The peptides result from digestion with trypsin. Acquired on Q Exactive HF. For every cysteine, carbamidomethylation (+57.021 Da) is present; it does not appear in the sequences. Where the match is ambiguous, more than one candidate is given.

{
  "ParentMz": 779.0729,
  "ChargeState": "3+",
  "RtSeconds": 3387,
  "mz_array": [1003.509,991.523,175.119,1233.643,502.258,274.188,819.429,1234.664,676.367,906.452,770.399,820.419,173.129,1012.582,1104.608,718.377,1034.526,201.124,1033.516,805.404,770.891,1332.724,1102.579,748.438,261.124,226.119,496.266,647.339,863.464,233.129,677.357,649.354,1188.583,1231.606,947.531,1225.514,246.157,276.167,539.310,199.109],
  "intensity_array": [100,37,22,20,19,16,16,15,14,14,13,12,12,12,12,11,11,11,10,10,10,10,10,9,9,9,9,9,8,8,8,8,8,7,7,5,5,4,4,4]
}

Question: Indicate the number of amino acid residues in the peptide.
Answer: Peptide length = 21 residues.

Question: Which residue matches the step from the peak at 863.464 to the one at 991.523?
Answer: Observed 128.059, residue mass 128.059, matched to glutamine (Q).

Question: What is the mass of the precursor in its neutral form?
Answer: In daltons, 2334.197, from (m/z − 1.00728) × 3.

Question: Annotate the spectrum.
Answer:
int. TV-28: 173.129
y_1: 175.119
int. PT: 199.109
int. TV: 201.124
y_2: 246.157
b_9^2+: 496.266
y_9^2+: 502.258
y_6: 676.367
b_7: 748.438
y_7: 805.404
b_8: 863.464
y_8: 906.452
b_9: 991.523
y_9: 1003.509
y_10: 1102.579
b_10: 1104.608
y_11: 1231.606
b_11: 1233.643
b_12: 1332.724

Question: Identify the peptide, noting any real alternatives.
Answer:
#1 LGLDHLVDQIEVPTETVTEAR: 99%

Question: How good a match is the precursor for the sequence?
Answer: -4.2 ppm, based on a calculated m/z of 779.0762.

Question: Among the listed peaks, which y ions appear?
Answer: y1, y2, y6, y7, y8, y9, y10 and y11.

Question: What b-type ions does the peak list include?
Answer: b7, b8, b9, b10, b11 and b12.